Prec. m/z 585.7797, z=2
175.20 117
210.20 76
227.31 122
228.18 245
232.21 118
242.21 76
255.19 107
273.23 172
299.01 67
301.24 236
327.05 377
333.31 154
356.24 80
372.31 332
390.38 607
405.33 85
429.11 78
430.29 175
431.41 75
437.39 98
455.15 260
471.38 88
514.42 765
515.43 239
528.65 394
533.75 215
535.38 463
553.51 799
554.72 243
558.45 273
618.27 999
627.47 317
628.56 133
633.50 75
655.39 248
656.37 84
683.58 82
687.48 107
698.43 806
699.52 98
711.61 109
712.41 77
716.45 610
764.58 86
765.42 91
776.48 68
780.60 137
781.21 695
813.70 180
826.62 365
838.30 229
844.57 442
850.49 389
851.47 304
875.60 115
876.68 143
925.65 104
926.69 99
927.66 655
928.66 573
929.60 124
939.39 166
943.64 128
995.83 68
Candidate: [Formyl]-AQVQYYGTGR (highly likely, 90%)
Theoretical neutral mass: 1169.5465 Da
Intensity explained: 34%
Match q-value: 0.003
From protein: Small ribosomal subunit protein uS9 (rpsI, P21470)
Taxon: Bacillus subtilis
Precursor neutral mass: 1169.545 Da
Residues whose order the peaks leave open: A1-Q2
Assignments:
175.20 117 y1
210.20 76 b2-H2O
227.31 122 ?
228.18 245 b2
232.21 118 y2
242.21 76 ?
255.19 107 ?
273.23 172 ?
299.01 67 a3
301.24 236 ?
327.05 377 b3
333.31 154 y3
356.24 80 ?
372.31 332 ?
390.38 607 y4
405.33 85 ?
429.11 78 ?
430.29 175 ?
431.41 75 ?
437.39 98 b4-H2O
455.15 260 b4
471.38 88 ?
514.42 765 ?
515.43 239 ?
528.65 394 ?
533.75 215 ?
535.38 463 ?
553.51 799 y5
554.72 243 ?
558.45 273 ?
618.27 999 b5
627.47 317 ?
628.56 133 ?
633.50 75 ?
655.39 248 ?
656.37 84 ?
683.58 82 ?
687.48 107 ?
698.43 806 ?
699.52 98 ?
711.61 109 ?
712.41 77 ?
716.45 610 y6
764.58 86 ?
765.42 91 ?
776.48 68 ?
780.60 137 ?
781.21 695 ?
813.70 180 ?
826.62 365 ?
838.30 229 b7
844.57 442 y7
850.49 389 ?
851.47 304 ?
875.60 115 ?
876.68 143 ?
925.65 104 ?
926.69 99 ?
927.66 655 ?
928.66 573 ?
929.60 124 ?
939.39 166 b8
943.64 128 y8
995.83 68 ?

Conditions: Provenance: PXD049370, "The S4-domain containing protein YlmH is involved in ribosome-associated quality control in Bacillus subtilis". The material is from Bacillus subtilis subsp. subtilis str. 168. The sample: strain: 168; material: cells; medium: LB; extract: anti-FLAG affinity pull-down, in-gel tryptic digest. Digest: trypsin. The mass spectrometer was Q Exactive Plus. Fragment m/z values are accurate only to about 0.5.